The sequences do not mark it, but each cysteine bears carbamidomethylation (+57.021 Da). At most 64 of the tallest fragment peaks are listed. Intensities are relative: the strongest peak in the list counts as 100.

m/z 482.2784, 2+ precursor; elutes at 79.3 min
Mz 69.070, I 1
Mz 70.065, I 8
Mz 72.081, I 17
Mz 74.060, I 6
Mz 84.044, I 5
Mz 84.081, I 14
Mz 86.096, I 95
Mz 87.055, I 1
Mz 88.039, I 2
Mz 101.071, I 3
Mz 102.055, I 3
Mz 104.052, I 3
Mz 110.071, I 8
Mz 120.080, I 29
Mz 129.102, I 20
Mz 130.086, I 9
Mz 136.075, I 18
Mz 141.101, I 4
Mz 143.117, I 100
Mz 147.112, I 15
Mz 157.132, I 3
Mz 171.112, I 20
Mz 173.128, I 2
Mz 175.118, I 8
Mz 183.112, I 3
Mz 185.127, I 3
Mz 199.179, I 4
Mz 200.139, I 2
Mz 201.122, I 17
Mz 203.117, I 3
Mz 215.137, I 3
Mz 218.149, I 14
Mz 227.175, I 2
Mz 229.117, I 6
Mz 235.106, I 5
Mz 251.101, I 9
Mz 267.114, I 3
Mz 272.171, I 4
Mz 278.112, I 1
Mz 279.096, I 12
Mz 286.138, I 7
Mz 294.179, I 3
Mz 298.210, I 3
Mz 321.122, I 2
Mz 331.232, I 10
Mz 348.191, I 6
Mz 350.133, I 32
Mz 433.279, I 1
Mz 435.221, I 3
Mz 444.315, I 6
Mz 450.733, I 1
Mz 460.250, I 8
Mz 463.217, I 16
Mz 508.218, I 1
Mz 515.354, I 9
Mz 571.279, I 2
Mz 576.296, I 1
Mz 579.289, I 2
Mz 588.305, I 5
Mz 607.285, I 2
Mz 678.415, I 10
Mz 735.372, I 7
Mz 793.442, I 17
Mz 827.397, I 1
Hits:
  GLDYALIAK: near certain
Chemical formula: C45H74N10O13
Calculated monoisotopic mass: 962.5437 Da
Explained intensity: 75%
From protein: Beta-glucuronidase (MEDL_20590, A0A8S3RGV3)
Species: Mytilus edulis
Observed mass: 962.542 Da
Residues the ladder does not order: G1-L2
Fragment matches: 147.112 -> y1 | 218.149 -> y2 | 331.232 -> y3 | 444.315 -> y4 | 515.354 -> y5 | 678.415 -> y6 | 793.442 -> y7 | 171.112 -> b2 | 286.138 -> b3 | 129.102 -> y1-H2O | 130.086 -> y1-NH3 | 200.139 -> y2-H2O | 201.122 -> y2-NH3 | 143.117 -> a2 | 157.132 -> AL-CO internal | 185.127 -> AL internal | 199.179 -> LI-CO internal | 227.175 -> LI internal | 229.117 -> LD internal | 235.106 -> YA internal | 251.101 -> DY-CO internal | 279.096 -> DY internal | 298.210 -> ALI internal | 348.191 -> YAL internal | 350.133 -> DYA internal | 463.217 -> LDYA internal | 84.081 -> K-NH3 immonium | 86.096 -> L/I immonium | 88.039 -> D immonium | 136.075 -> Y immonium

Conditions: Taxonomy: Mytilus edulis. Conditions of this sample: material: digestive gland mitochondria; extract: phosphoprotein enrichment; treatment: hypoxia-reoxygenation (10 min anoxia, 15 min reoxygenation). Digestion protease: trypsin. MS used: Q Exactive.